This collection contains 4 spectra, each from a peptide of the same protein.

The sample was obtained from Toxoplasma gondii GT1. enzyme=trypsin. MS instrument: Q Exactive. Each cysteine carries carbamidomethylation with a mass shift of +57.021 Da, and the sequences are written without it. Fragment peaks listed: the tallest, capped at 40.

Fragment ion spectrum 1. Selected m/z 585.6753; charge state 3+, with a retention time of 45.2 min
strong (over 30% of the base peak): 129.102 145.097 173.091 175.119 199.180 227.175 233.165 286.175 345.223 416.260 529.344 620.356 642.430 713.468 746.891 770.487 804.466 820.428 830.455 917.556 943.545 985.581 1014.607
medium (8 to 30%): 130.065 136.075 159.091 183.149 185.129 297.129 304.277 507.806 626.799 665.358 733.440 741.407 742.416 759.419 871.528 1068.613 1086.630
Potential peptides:
  TALAAAGLTNTGALIAGLR (99%)
Explained peaks: 145.097 = a2, 173.091 = b2, 175.119 = y1, 185.129 = internal AL, 199.180 = internal LI-CO, 227.175 = internal LI, 286.175 = b3, 345.223 = y3, 416.260 = y4, 529.344 = y5, 620.356 = y13-NH3(2+), 642.430 = y6, 713.468 = y7, 770.487 = y8, 871.528 = y9, 985.581 = y10, 1068.613 = y11-H2O, 1086.630 = y11

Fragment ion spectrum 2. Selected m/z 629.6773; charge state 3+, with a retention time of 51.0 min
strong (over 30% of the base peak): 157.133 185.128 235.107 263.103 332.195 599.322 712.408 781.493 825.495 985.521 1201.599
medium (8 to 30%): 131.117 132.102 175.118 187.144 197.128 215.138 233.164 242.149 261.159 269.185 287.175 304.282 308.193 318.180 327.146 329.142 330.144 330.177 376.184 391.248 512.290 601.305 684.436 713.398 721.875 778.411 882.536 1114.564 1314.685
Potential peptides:
  LAFLGALSECLLSSHLR (99%)
Explained peaks: 157.133 = a2, 175.118 = y1, 185.128 = b2, 233.164 = internal FL-CO, 242.149 = internal LGA, 261.159 = internal FL, 318.180 = internal FLG, 332.195 = b3, 512.290 = y4, 599.322 = y5, 601.305 = y10(2+), 712.408 = y6, 721.875 = y13(2+), 778.411 = y14(2+), 825.495 = y7, 985.521 = y8, 1114.564 = y9, 1201.599 = y10, 1314.685 = y11

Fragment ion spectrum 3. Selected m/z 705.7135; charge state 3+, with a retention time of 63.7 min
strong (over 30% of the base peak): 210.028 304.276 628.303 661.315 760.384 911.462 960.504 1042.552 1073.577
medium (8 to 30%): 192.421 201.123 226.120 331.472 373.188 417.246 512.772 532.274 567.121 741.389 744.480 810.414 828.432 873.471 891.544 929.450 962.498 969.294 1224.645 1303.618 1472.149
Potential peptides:
  RLDADGISTLLSIVEDELR (99%)
Explained peaks: 201.123 = internal IS, 417.246 = y3, 512.772 = b10-H2O(2+), 532.274 = y4, 628.303 = b6, 661.315 = y5, 741.389 = b7, 760.384 = y6, 810.414 = b8-H2O, 828.432 = b8, 873.471 = y7, 911.462 = b9-H2O, 929.450 = b9, 960.504 = y8, 962.498 = b18-NH3(2+), 1042.552 = b10, 1073.577 = y9, 1224.645 = b12-H2O

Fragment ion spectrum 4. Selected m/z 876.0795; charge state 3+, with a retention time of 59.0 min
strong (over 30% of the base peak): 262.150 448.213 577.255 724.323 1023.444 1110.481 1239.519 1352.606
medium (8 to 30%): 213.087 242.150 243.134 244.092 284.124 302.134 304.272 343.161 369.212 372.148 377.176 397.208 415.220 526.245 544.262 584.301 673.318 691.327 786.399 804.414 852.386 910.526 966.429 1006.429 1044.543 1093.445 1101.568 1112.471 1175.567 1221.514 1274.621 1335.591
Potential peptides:
  ETALEFLQDQVLESGNQFEADSR (99%)
Explained peaks: 213.087 = b2-H2O, 242.150 = internal LQ, 243.134 = internal LE, 244.092 = internal QD, 262.150 = y2, 284.124 = b3-H2O, 302.134 = b3, 343.161 = internal DQV, 372.148 = internal QDQ, 377.176 = y3, 397.208 = b4-H2O, 415.220 = b4, 448.213 = y4, 526.245 = b5-H2O, 544.262 = b5, 577.255 = y5, 673.318 = b6-H2O, 691.327 = b6, 724.323 = y6, 786.399 = b7-H2O, 804.414 = b7, 852.386 = y7, 966.429 = y8, 1006.429 = y9-NH3, 1023.444 = y9, 1093.445 = y10-NH3, 1110.481 = y10, 1175.567 = b10, 1221.514 = y11-H2O, 1239.519 = y11, 1274.621 = b11, 1335.591 = y12-NH3, 1352.606 = y12

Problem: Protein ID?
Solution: Putative GCN1 (TGGT1_231480, S7WJ42).